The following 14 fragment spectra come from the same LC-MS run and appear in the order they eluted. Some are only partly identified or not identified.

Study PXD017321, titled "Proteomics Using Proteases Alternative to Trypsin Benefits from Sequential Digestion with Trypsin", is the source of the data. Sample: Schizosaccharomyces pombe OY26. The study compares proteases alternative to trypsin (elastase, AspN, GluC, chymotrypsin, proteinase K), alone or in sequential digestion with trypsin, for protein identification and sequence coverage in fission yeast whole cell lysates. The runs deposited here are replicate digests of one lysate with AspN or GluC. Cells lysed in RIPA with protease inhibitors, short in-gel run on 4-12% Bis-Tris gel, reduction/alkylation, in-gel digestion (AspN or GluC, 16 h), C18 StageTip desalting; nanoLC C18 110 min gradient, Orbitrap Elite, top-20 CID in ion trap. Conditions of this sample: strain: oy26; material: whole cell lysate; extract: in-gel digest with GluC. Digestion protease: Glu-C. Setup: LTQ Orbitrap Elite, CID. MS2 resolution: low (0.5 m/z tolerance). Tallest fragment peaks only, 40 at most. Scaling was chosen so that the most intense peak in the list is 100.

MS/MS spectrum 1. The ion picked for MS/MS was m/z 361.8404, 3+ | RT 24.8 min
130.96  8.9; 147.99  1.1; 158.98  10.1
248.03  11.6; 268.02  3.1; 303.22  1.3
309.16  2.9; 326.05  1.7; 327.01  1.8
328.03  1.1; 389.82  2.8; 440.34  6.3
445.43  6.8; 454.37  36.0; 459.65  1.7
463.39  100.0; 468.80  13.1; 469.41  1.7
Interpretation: SAPKNAHTEE (60%) / something unlisted (40%)
Peak assignments: 463.39: y8^2, 454.37: y8-H2O^2, 468.80: b9^2, 158.98: b2, 130.96: a2 or y1-NH3, 309.16: y8^3

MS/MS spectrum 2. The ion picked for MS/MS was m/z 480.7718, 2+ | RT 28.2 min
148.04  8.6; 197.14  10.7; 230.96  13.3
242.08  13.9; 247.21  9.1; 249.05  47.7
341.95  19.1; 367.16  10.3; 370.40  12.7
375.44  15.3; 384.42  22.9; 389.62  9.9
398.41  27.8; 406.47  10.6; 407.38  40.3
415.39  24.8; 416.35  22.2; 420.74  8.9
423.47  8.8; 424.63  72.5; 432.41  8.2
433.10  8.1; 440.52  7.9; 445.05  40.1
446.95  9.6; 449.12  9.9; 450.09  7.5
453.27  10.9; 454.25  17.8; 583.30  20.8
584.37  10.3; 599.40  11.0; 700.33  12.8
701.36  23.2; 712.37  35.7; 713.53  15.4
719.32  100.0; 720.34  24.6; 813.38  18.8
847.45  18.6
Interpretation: IKKNVETE (95%)
PTMs: none
Protein match: Uncharacterized protein C713.09 (SPBC713.09, Q9C1W6)
Organism: Schizosaccharomyces pombe
Peak assignments: 719.32: y6, 424.63: y7^2, 249.05: y2, 407.38: b7^2, 712.37: b6, 720.34: y6 13C, 583.30: b5, 813.38: b7, 847.45: y7, 713.53: b6 13C, 242.08: b2, 584.37: b5 13C, 148.04: y1

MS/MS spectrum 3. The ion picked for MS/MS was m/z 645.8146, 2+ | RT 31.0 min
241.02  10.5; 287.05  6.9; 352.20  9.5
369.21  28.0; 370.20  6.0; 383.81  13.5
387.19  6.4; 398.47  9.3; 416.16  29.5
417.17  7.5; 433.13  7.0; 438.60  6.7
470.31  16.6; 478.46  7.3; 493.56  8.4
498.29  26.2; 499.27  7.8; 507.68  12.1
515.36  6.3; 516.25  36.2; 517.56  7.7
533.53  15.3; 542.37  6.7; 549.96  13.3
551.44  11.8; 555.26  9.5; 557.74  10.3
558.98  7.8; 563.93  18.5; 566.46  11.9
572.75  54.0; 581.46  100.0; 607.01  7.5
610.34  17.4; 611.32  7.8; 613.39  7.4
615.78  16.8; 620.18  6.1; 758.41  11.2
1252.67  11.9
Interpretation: none found

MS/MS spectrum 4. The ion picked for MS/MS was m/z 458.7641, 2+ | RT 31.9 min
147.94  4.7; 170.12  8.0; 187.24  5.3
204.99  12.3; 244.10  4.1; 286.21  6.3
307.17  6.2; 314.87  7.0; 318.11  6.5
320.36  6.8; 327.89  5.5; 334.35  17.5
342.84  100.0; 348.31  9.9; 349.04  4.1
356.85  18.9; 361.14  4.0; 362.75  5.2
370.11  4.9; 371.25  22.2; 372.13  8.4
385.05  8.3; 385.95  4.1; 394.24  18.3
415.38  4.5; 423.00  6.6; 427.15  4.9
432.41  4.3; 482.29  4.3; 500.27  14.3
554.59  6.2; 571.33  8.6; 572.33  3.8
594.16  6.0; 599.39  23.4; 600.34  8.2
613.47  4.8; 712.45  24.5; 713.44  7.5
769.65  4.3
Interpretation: SRKQVLGE (99%)
PTMs: none
Protein match: Polyadenylate-binding protein, cytoplasmic and nuclear (pab1, P31209)
Organism: Schizosaccharomyces pombe
Peak assignments: 712.45: b6, 599.39: b5, 356.85: b6^2, 500.27: b4, 204.99: y2, 571.33: a5, 600.34: b5 13C, 713.44: b6 13C, 318.11: y3, 147.94: y1, 415.38: y7^2, 482.29: b4-H2O, 244.10: b2

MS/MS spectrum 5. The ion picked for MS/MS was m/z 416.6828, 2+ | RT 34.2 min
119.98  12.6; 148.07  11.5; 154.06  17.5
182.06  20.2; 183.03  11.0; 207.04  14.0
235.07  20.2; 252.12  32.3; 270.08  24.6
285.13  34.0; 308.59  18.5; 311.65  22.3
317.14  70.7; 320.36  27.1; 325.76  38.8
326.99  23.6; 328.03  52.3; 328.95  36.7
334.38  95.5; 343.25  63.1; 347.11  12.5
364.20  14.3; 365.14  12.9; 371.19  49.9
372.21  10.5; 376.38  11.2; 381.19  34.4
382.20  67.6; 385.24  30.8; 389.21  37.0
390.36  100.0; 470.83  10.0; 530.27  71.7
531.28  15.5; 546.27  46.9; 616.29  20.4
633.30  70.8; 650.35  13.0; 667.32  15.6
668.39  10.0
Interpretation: QASFNHE (90%)
PTMs: none
Protein match: Aspartate aminotransferase, cytoplasmic (aat2, O42652)
Organism: Schizosaccharomyces pombe
Peak assignments: 530.27: b5-H2O, 633.30: y5, 317.14: y5^2, 546.27: y4, 285.13: y2, 270.08: b3-NH3, 616.29: y5-NH3, 182.06: b2-H2O, 667.32: b6-H2O, 119.98: imm. F, 148.07: y1

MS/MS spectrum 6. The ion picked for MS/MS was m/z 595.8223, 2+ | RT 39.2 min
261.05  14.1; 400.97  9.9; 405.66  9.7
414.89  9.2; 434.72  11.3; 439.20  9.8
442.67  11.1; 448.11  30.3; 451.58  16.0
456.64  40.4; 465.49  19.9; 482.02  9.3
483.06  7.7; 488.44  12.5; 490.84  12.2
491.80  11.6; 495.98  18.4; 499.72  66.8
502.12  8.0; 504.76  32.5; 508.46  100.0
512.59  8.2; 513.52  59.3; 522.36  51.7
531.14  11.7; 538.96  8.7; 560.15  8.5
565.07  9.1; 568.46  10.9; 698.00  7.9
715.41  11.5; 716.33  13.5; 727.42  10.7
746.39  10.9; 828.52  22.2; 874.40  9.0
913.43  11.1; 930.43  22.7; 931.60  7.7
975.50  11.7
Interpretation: NTTKRDTLIE (99%)
PTMs: none
Protein match: Putative leucine--tRNA ligase, cytoplasmic (lrs1, Q10490)
Organism: Schizosaccharomyces pombe
Peak assignments: 522.36: b9^2, 930.43: b8, 261.05: y2, 716.33: b6, 488.44: y8^2, 975.50: y8, 913.43: b8-NH3, 746.39: y6, 874.40: y7, 538.96: y9^2, 931.60: b8 13C

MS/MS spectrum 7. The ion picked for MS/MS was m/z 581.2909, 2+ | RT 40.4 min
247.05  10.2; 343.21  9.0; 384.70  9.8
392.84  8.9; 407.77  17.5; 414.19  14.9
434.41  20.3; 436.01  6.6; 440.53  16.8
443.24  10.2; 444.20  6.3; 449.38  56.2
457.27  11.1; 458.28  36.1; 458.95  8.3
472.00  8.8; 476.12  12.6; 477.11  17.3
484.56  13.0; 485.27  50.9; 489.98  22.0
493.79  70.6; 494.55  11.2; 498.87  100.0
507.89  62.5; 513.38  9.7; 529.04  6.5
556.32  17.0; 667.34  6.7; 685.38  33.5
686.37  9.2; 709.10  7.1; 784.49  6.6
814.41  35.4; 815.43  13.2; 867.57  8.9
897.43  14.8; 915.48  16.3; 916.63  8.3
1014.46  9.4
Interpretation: [+42.0106]-SKRAAEETVE (98%)
PTMs: acetylation on the N-terminus
Protein match: Ribosome assembly protein rrb1 (rrb1, Q9P783)
Organism: Schizosaccharomyces pombe
Peak assignments: 507.89: b9^2 or y9-H2O^2, 485.27: b4, 458.28: b8^2, 814.41: b7, 685.38: b6, 407.77: b7^2, 477.11: y4, 556.32: b5, 915.48: b8, 414.19: b3, 897.43: b8-H2O, 815.43: b7 13C, 457.27: a4, 247.05: y2, 1014.46: b9, 686.37: b6 13C, 343.21: b6^2, 916.63: b8 13C, 667.34: b6-H2O

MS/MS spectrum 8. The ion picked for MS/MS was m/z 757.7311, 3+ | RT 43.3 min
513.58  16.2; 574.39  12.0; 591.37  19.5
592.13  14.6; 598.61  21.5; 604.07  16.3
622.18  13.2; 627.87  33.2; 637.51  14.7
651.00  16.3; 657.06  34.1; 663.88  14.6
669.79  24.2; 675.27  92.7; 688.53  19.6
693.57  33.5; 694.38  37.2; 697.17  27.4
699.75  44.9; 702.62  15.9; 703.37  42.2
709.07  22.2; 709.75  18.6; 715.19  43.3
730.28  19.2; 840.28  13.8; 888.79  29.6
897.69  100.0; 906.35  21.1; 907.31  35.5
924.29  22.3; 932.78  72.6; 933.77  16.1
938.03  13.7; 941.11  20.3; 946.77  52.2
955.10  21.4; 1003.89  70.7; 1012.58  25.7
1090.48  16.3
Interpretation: SSERPRLNLKPRSSSNVNTE (60%) / something unlisted (40%)
Peak assignments: 675.27: b18^3, 699.75: y18^3, 657.06: y17^3, 709.07: b12-H2O^2 or b19^3, 955.10: b17^2, 906.35: y16^2, 591.37: b10^2, 1090.48: y10

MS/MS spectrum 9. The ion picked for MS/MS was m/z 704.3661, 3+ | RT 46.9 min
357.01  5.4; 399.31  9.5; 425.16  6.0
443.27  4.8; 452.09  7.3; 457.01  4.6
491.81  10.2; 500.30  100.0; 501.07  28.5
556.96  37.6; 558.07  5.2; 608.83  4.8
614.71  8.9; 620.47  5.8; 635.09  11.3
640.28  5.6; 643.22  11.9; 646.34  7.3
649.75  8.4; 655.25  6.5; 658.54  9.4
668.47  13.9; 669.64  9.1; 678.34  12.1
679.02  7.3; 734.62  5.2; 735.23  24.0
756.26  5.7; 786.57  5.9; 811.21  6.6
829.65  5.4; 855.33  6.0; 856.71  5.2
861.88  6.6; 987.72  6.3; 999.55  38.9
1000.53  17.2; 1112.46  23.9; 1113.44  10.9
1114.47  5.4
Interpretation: no peptide assigned

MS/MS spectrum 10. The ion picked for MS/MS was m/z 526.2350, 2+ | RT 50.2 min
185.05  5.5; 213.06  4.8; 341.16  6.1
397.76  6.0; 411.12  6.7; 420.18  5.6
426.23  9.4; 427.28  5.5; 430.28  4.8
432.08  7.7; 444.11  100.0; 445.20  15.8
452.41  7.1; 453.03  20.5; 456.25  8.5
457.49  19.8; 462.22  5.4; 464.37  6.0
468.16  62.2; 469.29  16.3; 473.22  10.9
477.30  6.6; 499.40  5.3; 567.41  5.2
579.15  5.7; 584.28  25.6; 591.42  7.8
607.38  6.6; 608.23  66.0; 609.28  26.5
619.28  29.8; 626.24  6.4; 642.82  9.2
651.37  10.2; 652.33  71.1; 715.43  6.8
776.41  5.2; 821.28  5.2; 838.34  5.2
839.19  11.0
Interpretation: unidentified

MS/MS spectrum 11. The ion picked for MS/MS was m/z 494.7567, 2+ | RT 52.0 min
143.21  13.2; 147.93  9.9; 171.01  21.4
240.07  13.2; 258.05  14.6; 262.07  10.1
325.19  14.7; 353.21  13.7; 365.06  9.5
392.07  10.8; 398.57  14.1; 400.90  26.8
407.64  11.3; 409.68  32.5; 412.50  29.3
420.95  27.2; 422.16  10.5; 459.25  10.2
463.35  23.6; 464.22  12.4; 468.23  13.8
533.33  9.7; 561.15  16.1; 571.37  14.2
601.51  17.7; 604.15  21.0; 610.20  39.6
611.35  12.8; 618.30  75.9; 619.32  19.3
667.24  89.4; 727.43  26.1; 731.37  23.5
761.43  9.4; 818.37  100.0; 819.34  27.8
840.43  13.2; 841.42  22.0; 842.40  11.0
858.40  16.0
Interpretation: GISLERANE (95%)
PTMs: none
Protein match: Inosine-5'-monophosphate dehydrogenase (gua1, O14344)
Organism: Schizosaccharomyces pombe
Peak assignments: 818.37: y7, 618.30: y5, 409.68: y7^2, 819.34: y7 13C, 727.43: b7, 731.37: y6, 841.42: b8, 171.01: b2, 619.32: y5 13C, 258.05: b3, 353.21: b4-H2O, 240.07: b3-H2O, 842.40: b8 13C, 262.07: y2, 147.93: y1

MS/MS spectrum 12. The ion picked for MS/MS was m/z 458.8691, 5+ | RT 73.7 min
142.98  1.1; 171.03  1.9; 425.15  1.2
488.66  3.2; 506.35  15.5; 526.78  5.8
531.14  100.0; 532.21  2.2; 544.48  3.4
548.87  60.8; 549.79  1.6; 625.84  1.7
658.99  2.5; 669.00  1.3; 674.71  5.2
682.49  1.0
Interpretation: no reliable match

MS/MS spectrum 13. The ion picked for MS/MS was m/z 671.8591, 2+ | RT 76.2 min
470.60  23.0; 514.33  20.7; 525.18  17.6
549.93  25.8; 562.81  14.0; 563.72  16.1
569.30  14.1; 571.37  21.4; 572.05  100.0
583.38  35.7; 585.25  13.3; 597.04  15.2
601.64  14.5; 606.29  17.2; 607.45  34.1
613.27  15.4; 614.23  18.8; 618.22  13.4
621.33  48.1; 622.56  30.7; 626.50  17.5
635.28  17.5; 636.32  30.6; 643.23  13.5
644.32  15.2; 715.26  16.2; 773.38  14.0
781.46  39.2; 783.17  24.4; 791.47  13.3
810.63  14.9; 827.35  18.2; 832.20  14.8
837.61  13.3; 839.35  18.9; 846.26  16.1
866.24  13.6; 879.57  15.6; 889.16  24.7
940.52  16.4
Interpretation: unknown

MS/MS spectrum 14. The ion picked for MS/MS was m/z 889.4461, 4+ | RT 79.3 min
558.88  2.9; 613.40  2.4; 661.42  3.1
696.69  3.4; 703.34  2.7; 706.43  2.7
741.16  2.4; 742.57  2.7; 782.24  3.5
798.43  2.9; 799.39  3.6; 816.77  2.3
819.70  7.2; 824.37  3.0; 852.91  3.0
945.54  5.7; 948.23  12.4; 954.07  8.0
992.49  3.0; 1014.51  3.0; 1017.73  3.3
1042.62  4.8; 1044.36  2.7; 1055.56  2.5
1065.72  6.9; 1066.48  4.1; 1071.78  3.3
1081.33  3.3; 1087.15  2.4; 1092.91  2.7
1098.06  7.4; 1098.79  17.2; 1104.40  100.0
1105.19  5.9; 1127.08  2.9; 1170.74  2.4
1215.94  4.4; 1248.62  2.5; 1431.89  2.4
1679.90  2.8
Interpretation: QDFIVC[+57.0215]MVSRPKTSTSTPKSAASPAPNPPASVPE (80%) / something unlisted (20%)
Peak assignments: 1104.40: b32^3, 1098.79: y32-H2O^3 or b32-NH3^3, 948.23: b27-H2O^3 or b27-NH3^3